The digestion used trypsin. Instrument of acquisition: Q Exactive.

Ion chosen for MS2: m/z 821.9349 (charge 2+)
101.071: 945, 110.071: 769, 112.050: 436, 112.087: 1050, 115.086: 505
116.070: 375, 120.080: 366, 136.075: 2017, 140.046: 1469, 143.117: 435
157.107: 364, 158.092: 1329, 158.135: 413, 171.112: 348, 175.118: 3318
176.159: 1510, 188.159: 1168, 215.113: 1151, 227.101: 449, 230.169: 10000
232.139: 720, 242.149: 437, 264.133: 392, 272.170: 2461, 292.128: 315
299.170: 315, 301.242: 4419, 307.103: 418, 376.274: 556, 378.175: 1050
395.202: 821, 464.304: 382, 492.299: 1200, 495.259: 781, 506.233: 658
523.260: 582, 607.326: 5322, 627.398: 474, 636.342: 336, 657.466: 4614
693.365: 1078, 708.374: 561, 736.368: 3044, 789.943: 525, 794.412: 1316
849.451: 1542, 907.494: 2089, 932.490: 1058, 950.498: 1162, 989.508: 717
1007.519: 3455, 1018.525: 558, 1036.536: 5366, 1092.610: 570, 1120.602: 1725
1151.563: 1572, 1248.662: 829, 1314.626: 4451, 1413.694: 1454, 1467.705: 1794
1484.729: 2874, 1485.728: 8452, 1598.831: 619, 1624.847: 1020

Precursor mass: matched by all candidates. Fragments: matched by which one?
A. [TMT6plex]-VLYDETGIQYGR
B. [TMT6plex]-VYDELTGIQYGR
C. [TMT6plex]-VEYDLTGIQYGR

Choose B, [TMT6plex]-VYDELTGIQYGR.

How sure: 99%
Fragment ions: y1 +R (175.12), y2 +G (232.14), y3 +Y (395.20), y4 +Q (523.26), y5 +I (636.34), y6 +G (693.37), y7 +T (794.41), y8 +L (907.49), y9 +E (1036.54), y10 +D (1151.56), y11 +Y (1314.63), b2 +[TMT6plex]-VY (492.30), b3 +D (607.33), b4 +E (736.37), b5 +L (849.45), b6 +T (950.50), b7 +G (1007.52), b8 +I (1120.60), b9 +Q (1248.66), y1-H2O (157.11), y1-NH3 (158.09), y2-NH3 (215.11), y3-NH3 (378.18), y4-NH3 (506.23), y9-H2O (1018.53), b6-H2O (932.49), b7-H2O (989.51), a1 (301.24), a2 (464.30), a4 (708.37), a8 (1092.61), GI-CO internal (143.12), GI internal (171.11), IQ internal (242.15), QY-CO internal (264.13), QY internal (292.13), GIQ internal (299.17), imm Q (101.07), imm R-NH3 (112.09), imm Y (136.08), intact tag (230.17)